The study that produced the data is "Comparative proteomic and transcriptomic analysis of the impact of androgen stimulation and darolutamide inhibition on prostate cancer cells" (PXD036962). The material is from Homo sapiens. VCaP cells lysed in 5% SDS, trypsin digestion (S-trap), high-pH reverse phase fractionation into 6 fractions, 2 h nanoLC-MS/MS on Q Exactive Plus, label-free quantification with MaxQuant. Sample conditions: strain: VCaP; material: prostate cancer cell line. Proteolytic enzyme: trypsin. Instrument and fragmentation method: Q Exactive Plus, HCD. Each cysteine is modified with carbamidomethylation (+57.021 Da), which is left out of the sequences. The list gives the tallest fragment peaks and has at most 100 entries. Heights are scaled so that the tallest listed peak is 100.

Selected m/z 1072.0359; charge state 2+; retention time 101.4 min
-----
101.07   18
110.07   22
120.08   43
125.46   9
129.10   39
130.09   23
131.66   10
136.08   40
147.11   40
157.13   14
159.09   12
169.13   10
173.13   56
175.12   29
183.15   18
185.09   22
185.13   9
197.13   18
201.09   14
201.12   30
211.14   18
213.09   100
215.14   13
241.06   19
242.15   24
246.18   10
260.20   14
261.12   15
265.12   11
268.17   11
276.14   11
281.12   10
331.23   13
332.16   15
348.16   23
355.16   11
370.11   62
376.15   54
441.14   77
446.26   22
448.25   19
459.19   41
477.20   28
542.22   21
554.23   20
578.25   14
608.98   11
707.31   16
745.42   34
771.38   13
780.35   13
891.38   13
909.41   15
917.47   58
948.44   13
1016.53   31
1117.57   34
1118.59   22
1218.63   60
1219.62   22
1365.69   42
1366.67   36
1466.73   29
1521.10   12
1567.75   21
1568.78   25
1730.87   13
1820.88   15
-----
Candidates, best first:
1. TVPDYTTFTTVGDWLDAIK - very strong, 99%
Molecular formula: C99H147N21O32
Monoisotopic mass: 2142.0521 Da
Error: +2.4 ppm
Explained intensity: 40%
From protein: Ephrin type-B receptor 3 (EPHB3, P54753)
Location: 920-938
Taxon: Homo sapiens
Residues the ladder does not order: T1-V2, P3-D4, Y5-T6, G12-D13, W14-L15
Peak identities: 120.08 (imm. F); 129.10 (y1-H2O); 130.09 (y1-NH3); 136.08 (imm. Y); 147.11 (y1); 159.09 (imm. W); 173.13 (a2); 201.12 (b2); 260.20 (y2); 331.23 (y3); 376.15 (int. PDY); 446.26 (y4); 745.42 (y6); 917.47 (y8); 1016.53 (y9); 1117.57 (y10); 1218.63 (y11); 1365.69 (y12); 1466.73 (y13); 1730.87 (y15)